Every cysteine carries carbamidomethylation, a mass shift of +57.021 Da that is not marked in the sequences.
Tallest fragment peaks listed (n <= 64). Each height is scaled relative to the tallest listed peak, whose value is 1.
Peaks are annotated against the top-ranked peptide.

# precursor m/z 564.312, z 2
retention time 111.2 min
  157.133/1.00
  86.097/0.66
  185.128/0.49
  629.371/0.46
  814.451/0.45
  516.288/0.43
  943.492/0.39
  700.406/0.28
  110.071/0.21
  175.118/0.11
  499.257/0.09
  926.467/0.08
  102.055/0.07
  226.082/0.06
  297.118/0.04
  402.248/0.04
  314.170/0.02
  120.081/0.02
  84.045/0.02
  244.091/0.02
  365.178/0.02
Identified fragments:
175.118 y1 +R
402.248 y3 +NL
516.288 y4 +N
629.371 y5 +I
700.406 y6 +A
814.451 y7 +N
943.492 y8 +E
185.128 b2 +AL
314.170 b3 +E
926.467 y8-NH3
157.133 a2
226.082 int. EN-H2O
244.091 int. EN
84.045 immonium E-H2O
86.097 immonium L/I
102.055 immonium E
First choice: ALENAINNLR
ID confidence: 0.99
Not ruled out: none
Molecular formula: C47H82N16O16; Intensity explained: 93%; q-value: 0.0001; Species: Pseudomonas putida; Neutral mass: 1126.609 Da

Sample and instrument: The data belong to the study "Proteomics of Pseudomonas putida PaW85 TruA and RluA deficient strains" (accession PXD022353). Sample source (organism): Pseudomonas putida KT2440. Experimental condition: strain: PaW85 (KT2440 isogenic); material: whole cells; genotype: wild type; medium: M9 glucose + casamino acids; time: mid-log phase. Digest: trypsin. The data come from LTQ Orbitrap XL.